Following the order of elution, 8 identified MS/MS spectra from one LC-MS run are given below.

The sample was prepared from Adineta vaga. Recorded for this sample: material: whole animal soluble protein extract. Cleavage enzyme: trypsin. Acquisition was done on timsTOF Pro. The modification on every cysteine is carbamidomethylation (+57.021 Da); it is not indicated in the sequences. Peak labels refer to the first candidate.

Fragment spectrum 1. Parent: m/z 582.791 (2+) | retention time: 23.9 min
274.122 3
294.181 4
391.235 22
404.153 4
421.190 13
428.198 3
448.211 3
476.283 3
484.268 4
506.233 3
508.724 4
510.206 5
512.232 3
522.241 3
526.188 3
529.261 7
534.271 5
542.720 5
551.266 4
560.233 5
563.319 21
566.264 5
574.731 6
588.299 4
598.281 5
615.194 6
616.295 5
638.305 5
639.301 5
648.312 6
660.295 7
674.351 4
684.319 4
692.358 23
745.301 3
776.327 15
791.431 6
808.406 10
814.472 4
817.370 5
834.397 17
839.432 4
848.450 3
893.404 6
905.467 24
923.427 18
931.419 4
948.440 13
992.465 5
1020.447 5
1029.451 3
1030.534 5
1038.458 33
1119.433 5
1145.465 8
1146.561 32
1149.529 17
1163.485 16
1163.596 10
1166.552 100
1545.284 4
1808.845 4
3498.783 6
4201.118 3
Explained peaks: 476.283: y4; 563.319: y5 +S; 692.358: y6 +E; 791.431: y7 +V; 848.450: y8 +G; 905.467: y9 +G; 674.351: y6-18
Candidate peptides: {"QMGGVESTLSR": "90%"}
Mods: none | Explained intensity: 14% | Residues whose order the peaks leave open: Q1-M2, T8-R11

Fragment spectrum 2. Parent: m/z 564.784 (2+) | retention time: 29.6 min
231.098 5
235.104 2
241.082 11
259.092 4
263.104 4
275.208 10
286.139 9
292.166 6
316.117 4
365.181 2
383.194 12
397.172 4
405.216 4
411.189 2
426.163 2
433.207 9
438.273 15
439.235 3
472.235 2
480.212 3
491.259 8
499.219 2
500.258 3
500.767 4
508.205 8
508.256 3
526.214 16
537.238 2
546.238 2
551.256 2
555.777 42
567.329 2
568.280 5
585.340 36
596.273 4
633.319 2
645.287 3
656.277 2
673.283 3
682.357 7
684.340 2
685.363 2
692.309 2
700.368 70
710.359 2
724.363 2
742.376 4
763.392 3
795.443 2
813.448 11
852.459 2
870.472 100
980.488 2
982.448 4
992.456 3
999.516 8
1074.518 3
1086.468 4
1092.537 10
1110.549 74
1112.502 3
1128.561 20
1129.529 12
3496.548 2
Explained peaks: 275.208: y2 +KK; 438.273: y3 +Y; 585.340: y4 +F; 700.368: y5 +D; 813.448: y6 +L; 870.472: y7 +G; 999.516: y8 +E; 500.258: y8^2; 259.092: b2 +EE; 316.117: b3 +G; 982.448: b8; 567.329: y4-18; 682.357: y5-18; 795.443: y6-18; 852.459: y7-18; 491.259: y8-18^2; 241.082: b2-18; 411.189: b4-18; 526.214: b5-18; 673.283: b6-18; 231.098: a2; 555.777: prec-18^2; 1128.561: prec; 263.104: internal DF; 286.139: internal GLD; 292.166: internal YK; 433.207: internal GLDF; 439.235: internal FYK
Candidate peptides: {"EEGLDFYKK": "99%"}
Mods: none | Explained intensity: 67% | Residues whose order the peaks leave open: none

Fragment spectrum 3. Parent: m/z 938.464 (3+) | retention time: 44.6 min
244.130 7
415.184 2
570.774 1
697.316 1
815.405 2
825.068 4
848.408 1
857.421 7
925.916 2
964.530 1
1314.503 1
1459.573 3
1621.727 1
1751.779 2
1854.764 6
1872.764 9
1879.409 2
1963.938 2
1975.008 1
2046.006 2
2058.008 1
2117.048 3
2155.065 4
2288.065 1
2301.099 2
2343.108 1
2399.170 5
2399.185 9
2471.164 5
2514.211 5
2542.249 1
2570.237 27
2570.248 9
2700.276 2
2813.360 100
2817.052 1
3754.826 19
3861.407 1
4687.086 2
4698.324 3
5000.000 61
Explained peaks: 244.130: y2 +PQ; 2046.006: y19; 2117.048: y20 +A; 2399.185: y23 +PNA; 2514.211: y24 +D; 2700.276: y26 +AD; 415.184: b4; 697.316: b7 +PNA; 1751.779: b17; 925.916: b18^2 +V; 1963.938: b19 +L; 2343.108: b22 +LEH; 2471.164: b24 +GA; 2570.237: b25 +V; 2542.249: a25; 2813.360: prec
Candidate peptides: {"LADDPNAAAHVTHDGHEVLLEHGAVPQ": "90%"}
Mods: none | Explained intensity: 53% | Residues whose order the peaks leave open: A2-D3, P5-A7, A9-E17, L20-H22, G23-A24, P26-Q27

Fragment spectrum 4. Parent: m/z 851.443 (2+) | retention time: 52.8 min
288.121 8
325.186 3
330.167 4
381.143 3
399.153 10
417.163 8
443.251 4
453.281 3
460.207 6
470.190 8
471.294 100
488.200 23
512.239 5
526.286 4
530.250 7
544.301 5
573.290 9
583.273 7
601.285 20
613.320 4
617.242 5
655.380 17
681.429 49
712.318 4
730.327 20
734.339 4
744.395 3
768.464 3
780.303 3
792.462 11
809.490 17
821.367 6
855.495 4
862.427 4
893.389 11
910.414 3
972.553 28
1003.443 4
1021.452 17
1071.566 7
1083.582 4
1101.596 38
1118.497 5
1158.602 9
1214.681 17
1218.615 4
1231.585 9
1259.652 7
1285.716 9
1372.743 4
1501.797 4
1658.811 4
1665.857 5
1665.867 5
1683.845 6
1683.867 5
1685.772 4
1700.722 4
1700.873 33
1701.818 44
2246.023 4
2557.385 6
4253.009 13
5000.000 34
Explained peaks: 471.294: y4; 681.429: y6 +PI; 809.490: y7 +Q; 972.553: y8 +Y; 1101.596: y9 +E; 1214.681: y10 +I; 1285.716: y11 +A; 1501.797: y13 +SE; 288.121: b3 +AES; 417.163: b4 +E; 488.200: b5 +A; 601.285: b6 +I; 730.327: b7 +E; 893.389: b8 +Y; 1021.452: b9 +Q; 1118.497: b10 +P; 1231.585: b11 +I; 453.281: y4-18; 792.462: y7-17; 1083.582: y9-18; 399.153: b4-18; 470.190: b5-18; 583.273: b6-18; 712.318: b7-18; 1003.443: b9-18; 460.207: a5; 573.290: a6; 325.186: internal PLN
Candidate peptides: {"AESEAIEYQPIPLNK": "99%"}
Mods: none | Explained intensity: 61% | Residues whose order the peaks leave open: A1-E2, P12-K15

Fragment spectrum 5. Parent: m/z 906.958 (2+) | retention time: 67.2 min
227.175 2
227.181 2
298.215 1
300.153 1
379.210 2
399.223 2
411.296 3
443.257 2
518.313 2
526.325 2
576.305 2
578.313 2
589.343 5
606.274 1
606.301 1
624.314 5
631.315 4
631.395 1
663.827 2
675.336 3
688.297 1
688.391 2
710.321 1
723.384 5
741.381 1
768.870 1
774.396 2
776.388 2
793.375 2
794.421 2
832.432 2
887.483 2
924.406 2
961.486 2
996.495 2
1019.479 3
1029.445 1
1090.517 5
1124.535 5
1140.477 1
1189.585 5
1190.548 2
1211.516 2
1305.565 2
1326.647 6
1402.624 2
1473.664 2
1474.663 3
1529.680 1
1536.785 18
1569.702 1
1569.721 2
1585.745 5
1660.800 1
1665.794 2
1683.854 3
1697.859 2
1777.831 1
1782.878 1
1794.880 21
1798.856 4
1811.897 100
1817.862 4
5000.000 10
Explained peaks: 606.274: y5; 1019.479: y8 +IWN; 1090.517: y9 +A; 1189.585: y10 +V; 1326.647: y11 +H; 663.827: y11^2; 1536.785: y13 +PL; 1683.854: y14 +F; 624.314: b5; 723.384: b6 +V; 794.421: b7 +A; 606.301: b5-18
Candidate peptides: {"EFPLHVAIWNNDTEK": "99%"}
Mods: none | Explained intensity: 20% | Residues whose order the peaks leave open: P3-L4, I8-N10, N11-K15

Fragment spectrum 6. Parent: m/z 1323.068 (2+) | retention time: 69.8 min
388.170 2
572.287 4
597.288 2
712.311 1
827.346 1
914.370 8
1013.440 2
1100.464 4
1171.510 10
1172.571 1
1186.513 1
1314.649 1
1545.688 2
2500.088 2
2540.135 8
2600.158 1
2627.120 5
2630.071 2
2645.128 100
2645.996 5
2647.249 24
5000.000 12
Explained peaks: 597.288: y4; 712.311: y5 +D; 827.346: y6 +D; 914.370: y7 +S; 1013.440: y8 +V; 1100.464: y9 +S; 1171.510: y10 +A; 1186.513: y21^2; 388.170: b3 +CIN; 572.287: b5 +AI; 1545.688: b14; 2645.128: prec
Candidate peptides: {"CINAIDCNDEGLVASVSDDCYVR": "90%"}
Mods: only the fixed ones | Explained intensity: 69% | Residues whose order the peaks leave open: C1-I2, A4-I5, D6-V13, C20-R23

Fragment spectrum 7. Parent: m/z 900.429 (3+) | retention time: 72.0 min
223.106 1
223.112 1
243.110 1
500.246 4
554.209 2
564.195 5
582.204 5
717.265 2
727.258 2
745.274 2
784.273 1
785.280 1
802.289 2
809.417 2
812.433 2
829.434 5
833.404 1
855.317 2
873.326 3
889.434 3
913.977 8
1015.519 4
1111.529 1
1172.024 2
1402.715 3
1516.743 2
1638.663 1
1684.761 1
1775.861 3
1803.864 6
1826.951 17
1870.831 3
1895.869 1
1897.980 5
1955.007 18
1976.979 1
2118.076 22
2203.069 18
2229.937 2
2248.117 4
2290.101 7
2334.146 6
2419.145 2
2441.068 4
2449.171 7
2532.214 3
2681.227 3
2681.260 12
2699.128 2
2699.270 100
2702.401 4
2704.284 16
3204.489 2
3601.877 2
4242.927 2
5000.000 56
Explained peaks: 829.434: y8; 1015.519: y9 +W; 1402.715: y12 +HHI; 1826.951: y16; 913.977: y16^2; 1897.980: y17 +A; 1955.007: y18 +G; 2118.076: y19 +Y; 2334.146: y21 +SE; 2449.171: y22 +D; 582.204: b5; 745.274: b6 +Y; 802.289: b7 +G; 873.326: b8 +A; 1684.761: b15; 1870.831: b16 +W; 564.195: b5-18; 727.258: b6-18; 784.273: b7-18; 855.317: b8-18; 223.106: a2; 554.209: a5; 2699.270: prec; 243.110: internal QGG
Candidate peptides: {"SYDSEYGAPLVDHHIWPALMQGGR": "90%"}
Mods: none | Explained intensity: 57% | Residues whose order the peaks leave open: S1-Y2, S4-E5, P9-D12, H13-I15, P17-R24

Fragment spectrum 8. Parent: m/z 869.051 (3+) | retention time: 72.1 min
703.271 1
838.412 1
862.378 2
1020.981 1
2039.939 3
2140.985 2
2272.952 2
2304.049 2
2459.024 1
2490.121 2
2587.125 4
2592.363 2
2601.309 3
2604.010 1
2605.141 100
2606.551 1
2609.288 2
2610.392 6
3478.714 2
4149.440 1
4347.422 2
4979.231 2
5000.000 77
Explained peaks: 838.412: y6; 2039.939: y15; 2140.985: y16 +T; 2304.049: y17 +Y; 2490.121: y19 +GE; 703.271: b6; 2272.952: b18; 2459.024: b19 +W; 2605.141: prec
Candidate peptides: {"DGEYTHEIENWQQHIDNYWK": "90%"}
Mods: none | Explained intensity: 53% | Residues whose order the peaks leave open: G2-E3, E7-H14, I15-Y18